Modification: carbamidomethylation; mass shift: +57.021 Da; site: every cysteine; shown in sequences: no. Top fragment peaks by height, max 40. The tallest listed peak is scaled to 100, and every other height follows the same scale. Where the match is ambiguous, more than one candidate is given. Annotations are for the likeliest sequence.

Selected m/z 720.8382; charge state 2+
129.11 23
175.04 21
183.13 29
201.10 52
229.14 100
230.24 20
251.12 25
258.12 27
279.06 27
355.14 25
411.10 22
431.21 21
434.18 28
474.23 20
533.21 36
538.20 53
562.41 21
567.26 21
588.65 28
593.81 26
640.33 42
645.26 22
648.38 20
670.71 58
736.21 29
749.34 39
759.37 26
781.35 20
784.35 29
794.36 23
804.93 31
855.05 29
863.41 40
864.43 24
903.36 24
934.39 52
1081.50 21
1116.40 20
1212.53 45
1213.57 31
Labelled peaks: 129.11 y1-H2O, 201.10 a2, 229.14 b2, 434.18 y4, 533.21 y5, 648.38 y6, 749.34 y7, 863.41 y8, 864.43 y8 iso1, 934.39 y9, 1081.50 y10, 1212.53 y11, 1213.57 y11 iso1
Leading candidate: VEMFANTDVGETK
How sure: 0.99
Modified residues: none
Elemental formula: C61H97N15O23S
Theoretical neutral mass: 1439.6602 Da
Precursor error: +1.1 ppm
Matched intensity: 41%
Backbone bonds with an ion: 8 of 12
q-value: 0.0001
Measured neutral mass: 1439.662 Da

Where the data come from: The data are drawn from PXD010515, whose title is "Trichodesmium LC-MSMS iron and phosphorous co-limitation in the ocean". Organism of origin: Trichodesmium erythraeum IMS101. Conditions of this sample: strain: IMS101. Protease used: trypsin. For these measurements the instrument was Orbitrap Fusion. Fragments were measured at unit resolution, so match them within 0.5 m/z.